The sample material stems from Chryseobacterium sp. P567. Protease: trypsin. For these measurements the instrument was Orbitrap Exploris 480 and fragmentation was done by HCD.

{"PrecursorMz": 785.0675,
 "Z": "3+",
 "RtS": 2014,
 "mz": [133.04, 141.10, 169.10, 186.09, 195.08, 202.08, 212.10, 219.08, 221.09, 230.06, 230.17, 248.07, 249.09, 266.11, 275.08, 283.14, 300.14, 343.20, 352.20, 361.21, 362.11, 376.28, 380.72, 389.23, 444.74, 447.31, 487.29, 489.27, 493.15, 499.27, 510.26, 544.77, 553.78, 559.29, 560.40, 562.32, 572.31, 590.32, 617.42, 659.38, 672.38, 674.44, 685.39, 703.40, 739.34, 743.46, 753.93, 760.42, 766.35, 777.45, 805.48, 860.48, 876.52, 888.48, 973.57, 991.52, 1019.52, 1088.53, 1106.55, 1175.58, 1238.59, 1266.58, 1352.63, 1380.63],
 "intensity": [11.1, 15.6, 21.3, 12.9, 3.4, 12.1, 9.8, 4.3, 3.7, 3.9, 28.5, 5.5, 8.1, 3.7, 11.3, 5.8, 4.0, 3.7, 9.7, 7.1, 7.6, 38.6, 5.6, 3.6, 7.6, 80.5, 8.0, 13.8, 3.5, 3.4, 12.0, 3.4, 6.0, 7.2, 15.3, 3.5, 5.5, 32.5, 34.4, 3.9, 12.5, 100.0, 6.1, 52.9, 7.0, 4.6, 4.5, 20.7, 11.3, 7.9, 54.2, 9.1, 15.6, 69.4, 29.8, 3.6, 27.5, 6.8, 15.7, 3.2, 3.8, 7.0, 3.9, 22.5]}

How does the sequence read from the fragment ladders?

The precursor at m/z 785.0675 with charge 3+ has a neutral mass of 2352.181 Da.

y series, C-terminal residue first, counted from water plus a proton (19.018):
y1 376.28: +357.26 = K(+229.16)
y2 447.31: +71.03 = A
y3 560.40: +113.09 = L/I
y4 617.42: +57.02 = G
y5 674.44: +57.02 = G
y6 805.48: +131.04 = M
y7 876.52: +71.04 = A
y8 973.57: +97.05 = P
From the last y ion to the whole peptide (MH+): 1379.62 = a gap (residues unknown)

b ions: N-terminus first, starting mass one proton (1.007):
b1 361.21: +360.20 = M with the terminal +229.16
b2 489.27: +128.06 = Q
b3 590.32: +101.05 = T
b4 703.40: +113.08 = L/I
b5 760.42: +57.02 = G
b6 888.48: +128.06 = Q
b7 1019.52: +131.04 = M
b8 1106.55: +87.03 = S
b9 1266.58: +160.03 = C(+57.02)
b10 1380.63: +114.05 = N

[TMT6plex]-MQTIGQMSC[Carbamidomethyl]NPAMGGIAK[TMT6plex] is the matched peptide, and its calculated mass is 2352.183 Da. The masses do not tell L from I, so that choice is not read from the ladders.

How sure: 0.99
Ion assignments:
Imm-C(cam) 133.04
int. PA-28 141.10
int. PA 169.10
int. GQ 186.09
int. NP 212.10
int. MS 219.08
int. SC[Carbamidomethyl]-18 230.06
whole tag 230.17
int. SC[Carbamidomethyl] 248.07
int. C[Carbamidomethyl]N 275.08
int. NPA 283.14
int. PAM 300.14
int. QTI 343.20
b(1) 361.21
int. SC[Carbamidomethyl]N 362.11
y(1) 376.28
y(2) 447.31
y(8)^2 487.29
b(2) 489.27
int. MSC[Carbamidomethyl]N 493.15
y(3) 560.40
a(3) 562.32
b(3)-18 572.31
b(3) 590.32
y(4) 617.42
y(5) 674.44
b(4)-18 685.39
b(4) 703.40
b(5) 760.42
y(6) 805.48
a(6) 860.48
y(7) 876.52
b(6) 888.48
y(8) 973.57
a(7) 991.52
b(7) 1019.52
b(8)-18 1088.53
b(8) 1106.55
a(9) 1238.59
b(9) 1266.58
a(10) 1352.63
b(10) 1380.63